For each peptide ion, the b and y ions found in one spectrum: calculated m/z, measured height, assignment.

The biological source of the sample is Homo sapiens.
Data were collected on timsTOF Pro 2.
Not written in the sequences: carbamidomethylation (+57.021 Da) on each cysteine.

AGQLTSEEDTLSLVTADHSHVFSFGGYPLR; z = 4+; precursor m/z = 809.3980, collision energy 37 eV
257.124 792 b3
370.208 471 b4
385.256 396 y3
448.735 441 y8 2+
471.256 339 b5
548.319 234 y4
558.288 320 b6
605.341 215 y5
640.333 192 y11 2+
662.362 392 y6
683.849 302 y12 2+
687.331 226 b7
752.378 324 y13 2+
809.430 777 y7
809.892 441 y14 2+
816.373 238 b8
845.410 271 y15 2+
895.934 999 y16 2+
896.462 347 y8
931.400 339 b9
934.947 716 b18 2+
945.468 422 y17 2+
978.463 377 b19 2+
1002.010 799 y18 2+
1032.448 226 b10
1043.531 618 y9
1045.526 950 y19 2+
1046.993 584 b20 2+
1102.068 622 y20 2+
1142.599 264 y10
1152.592 358 y21 2+
1210.106 283 y22 2+
1232.564 90 b12
1274.627 565 y23 2+
1279.658 264 y11
1489.730 41 y27 2+
1503.749 185 y13
1689.813 177 y15

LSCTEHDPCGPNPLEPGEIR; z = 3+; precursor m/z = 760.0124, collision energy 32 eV
361.154 594 b3
417.246 559 y3
455.753 686 y8 2+
474.267 410 y4
512.775 886 y9 2+
550.710 440 b9 2+
571.320 774 y5
579.221 999 b10 2+
589.812 717 y11 2+
627.748 671 b11 2+
684.769 727 b12 2+
700.362 717 y6
718.354 779 y13 2+
728.303 108 b6
733.295 681 b13 2+
789.837 589 b14 2+
813.446 569 y7
843.330 743 b7
844.396 850 y15 2+
910.499 394 y8
1024.542 389 y9
1100.414 548 b9
1157.435 476 b10

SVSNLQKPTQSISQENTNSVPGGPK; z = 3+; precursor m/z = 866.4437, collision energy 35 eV
274.140 195 b3
455.261 969 y5
485.751 999 y10 2+
501.267 692 b5
542.293 585 b10 2+
614.302 627 y12 2+
629.325 556 b6
641.362 656 y7
642.351 786 b12 2+
657.818 455 y13 2+
755.405 561 y8
814.418 733 b15 2+
856.452 550 y9
871.439 514 b16 2+
920.955 532 y18 2+
921.963 662 b17 2+
955.521 396 b9
970.495 337 y10
1072.035 567 b20 2+
1099.538 514 y11
1206.112 384 y23 2+
1283.695 290 b12

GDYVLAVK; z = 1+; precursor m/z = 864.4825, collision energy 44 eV
317.218 446 y3
430.302 231 y4
435.187 475 b4
548.271 376 b5
619.309 999 b6
692.434 388 y6
718.377 289 b7

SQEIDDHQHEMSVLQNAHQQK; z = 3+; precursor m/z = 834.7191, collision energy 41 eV
345.140 161 b3
403.230 549 y3
540.289 222 y4
610.252 555 b10 2+
611.326 450 y5
675.773 522 b11 2+
719.289 999 b12 2+
725.369 727 y6
768.823 539 b13 2+
825.337 605 b7
853.427 455 y7
907.939 450 y15 2+
953.396 511 b8
966.512 660 y8
1022.966 977 y17 2+
1065.580 527 y9
1079.508 710 y18 2+
1090.455 710 b9
1114.493 361 b19 2+
1144.030 599 y19 2+
1152.612 244 y10
1178.522 439 b20 2+
1649.722 239 b14

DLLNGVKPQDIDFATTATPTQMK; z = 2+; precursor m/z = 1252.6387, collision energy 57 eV
406.212 532 y3
604.312 441 y5
612.335 895 b6
705.360 999 y6
776.397 616 y7
978.492 500 y9
1049.530 765 y10

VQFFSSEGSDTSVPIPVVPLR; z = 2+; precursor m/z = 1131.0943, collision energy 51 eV
228.134 999 b2
375.203 589 b3
385.256 847 y3
522.271 661 b4
583.393 423 y5
609.303 370 b5
680.445 688 y6
825.378 635 b7
890.582 377 y8
989.651 397 y9
1076.683 609 y10
1185.506 596 b11
1379.789 377 y13
1436.811 404 y14